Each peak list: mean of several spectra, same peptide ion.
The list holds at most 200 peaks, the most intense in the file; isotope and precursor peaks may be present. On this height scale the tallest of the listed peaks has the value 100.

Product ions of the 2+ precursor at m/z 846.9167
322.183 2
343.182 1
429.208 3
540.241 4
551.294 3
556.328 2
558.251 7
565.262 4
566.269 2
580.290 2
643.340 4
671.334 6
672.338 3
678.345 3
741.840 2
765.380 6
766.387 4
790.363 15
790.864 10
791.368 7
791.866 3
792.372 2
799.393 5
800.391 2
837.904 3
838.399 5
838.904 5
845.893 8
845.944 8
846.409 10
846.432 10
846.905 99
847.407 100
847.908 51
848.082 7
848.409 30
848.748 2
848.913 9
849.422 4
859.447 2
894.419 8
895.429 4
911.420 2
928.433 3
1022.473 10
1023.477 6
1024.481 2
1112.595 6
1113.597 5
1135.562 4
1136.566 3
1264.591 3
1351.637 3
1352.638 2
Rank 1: LPMSEIQESINEFR
Estimated probability: 0.99
Modified residues: none
Cleavages seen: 11 of 13
Identified fragments:
  322.18 y2
  429.21 b4
  540.24 b5-18
  558.25 b5
  565.26 y4
  566.27 y4 iso1
  643.34 a6
  671.33 b6
  672.34 b6 iso1
  678.35 y5
  741.84 y12^2
  765.38 y6
  766.39 y6 iso1
  790.36 y13^2
  790.86 y13^2 iso1
  791.37 y13^2 iso2
  791.87 y13^2 iso3
  799.39 b7
  800.39 b7 iso1
  837.90 prec-18^2
  838.40 prec-17^2
  838.90 prec-17^2 iso1
  846.91 prec^2
  847.41 prec^2 iso1
  847.91 prec^2 iso2
  848.41 prec^2 iso3
  894.42 y7
  895.43 y7 iso1
  911.42 b8-17
  928.43 b8
  1022.47 y8
  1023.48 y8 iso1
  1024.48 y8 iso2
  1135.56 y9
  1136.57 y9 iso1
  1264.59 y10
  1351.64 y11
  1352.64 y11 iso1

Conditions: The sample derives from Zea mays. How were the ions fragmented? By CID.